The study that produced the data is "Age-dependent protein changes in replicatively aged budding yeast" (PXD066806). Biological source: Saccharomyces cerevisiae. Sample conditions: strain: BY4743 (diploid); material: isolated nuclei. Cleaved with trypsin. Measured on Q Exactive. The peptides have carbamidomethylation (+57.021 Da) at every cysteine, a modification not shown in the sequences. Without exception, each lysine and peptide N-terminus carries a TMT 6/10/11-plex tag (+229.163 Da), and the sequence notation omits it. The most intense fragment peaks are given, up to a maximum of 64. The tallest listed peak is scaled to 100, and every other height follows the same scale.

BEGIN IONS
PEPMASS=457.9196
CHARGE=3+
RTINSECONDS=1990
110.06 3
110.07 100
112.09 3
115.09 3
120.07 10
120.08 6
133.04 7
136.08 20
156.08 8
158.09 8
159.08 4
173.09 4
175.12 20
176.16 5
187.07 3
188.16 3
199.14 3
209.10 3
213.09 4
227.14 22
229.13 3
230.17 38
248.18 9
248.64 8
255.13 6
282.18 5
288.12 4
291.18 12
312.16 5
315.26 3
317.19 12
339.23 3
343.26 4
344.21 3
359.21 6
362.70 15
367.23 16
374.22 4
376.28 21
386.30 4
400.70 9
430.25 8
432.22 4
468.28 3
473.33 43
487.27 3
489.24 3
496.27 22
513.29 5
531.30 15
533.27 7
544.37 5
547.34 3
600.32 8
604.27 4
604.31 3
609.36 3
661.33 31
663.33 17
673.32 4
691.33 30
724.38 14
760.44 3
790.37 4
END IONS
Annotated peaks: 110.07 -> imm. H; 133.04 -> imm. C(cam); 230.17 -> intact tag; 359.21 -> b1; 376.28 -> y1; 430.25 -> b2; 473.33 -> y2; 513.29 -> b3-18; 531.30 -> b3; 544.37 -> y3; 663.33 -> a4; 673.32 -> b4-18; 691.33 -> b4
Proposed sequence: EATCHAPK
Probability correct: 0.99
Competing matches: none
Modified residues: only the fixed ones
Error: -0.9 ppm
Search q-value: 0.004
Protein match: Sterol 24-C-methyltransferase ERG6 (ERG6, P25087)
Residues: 195-202
Observed mass: 1370.737 Da
Peptide ends: one end was not made by the enzyme